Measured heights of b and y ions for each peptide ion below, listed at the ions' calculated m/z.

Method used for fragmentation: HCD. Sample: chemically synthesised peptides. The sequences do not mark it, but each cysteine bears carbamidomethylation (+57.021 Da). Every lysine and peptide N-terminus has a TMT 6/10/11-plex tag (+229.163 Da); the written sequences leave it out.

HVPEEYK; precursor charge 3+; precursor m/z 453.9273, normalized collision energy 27
184.118 1 b1^2
233.652 5 b2^2
270.173 7 y2^2
282.179 5 b3^2
346.700 28 b4^2
367.229 40 b1
376.276 37 y1
411.221 32 b5^2
447.742 84 y5^2
466.298 100 b2
492.753 2 b6^2
497.276 3 y6^2
539.339 41 y2
668.382 33 y3
692.393 6 b4
797.424 17 y4
821.435 7 b5
894.477 6 y5

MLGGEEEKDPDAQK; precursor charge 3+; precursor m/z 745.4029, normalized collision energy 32
361.211 14 b1
376.276 8 y1
394.229 2 y5^2
474.295 8 b2
504.334 4 y2
531.316 2 b3
575.371 30 y3
588.338 1 b4
630.372 6 y7^2
666.865 6 b8^2
690.398 2 y4
694.893 5 y8^2
717.380 10 b5
724.379 100 b9^2
759.414 4 y9^2
787.451 56 y5
823.935 1 y10^2
830.419 28 b11^2
846.423 3 b6
852.446 3 y11^2
865.937 3 b12^2
880.957 8 y12^2
902.478 4 y6
929.966 4 b13^2
937.499 11 y13^2
975.465 6 b7
1332.723 3 b8
1447.750 4 b9

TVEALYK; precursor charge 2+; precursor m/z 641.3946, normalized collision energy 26
331.218 79 b1
376.276 73 y1
430.286 72 b2
539.339 77 y2
559.329 99 b3
630.366 63 b4
652.423 50 y3
723.460 100 y4
743.450 71 b5
852.503 69 y5
906.513 48 b6
951.571 63 y6

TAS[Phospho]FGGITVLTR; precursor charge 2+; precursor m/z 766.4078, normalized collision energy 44
175.119 100 y1
276.167 14 y2
331.218 56 b1
389.251 12 y3
402.255 27 b2
488.319 8 y4
589.367 9 y5
816.494 16 y8
830.365 6 b6
963.562 12 y9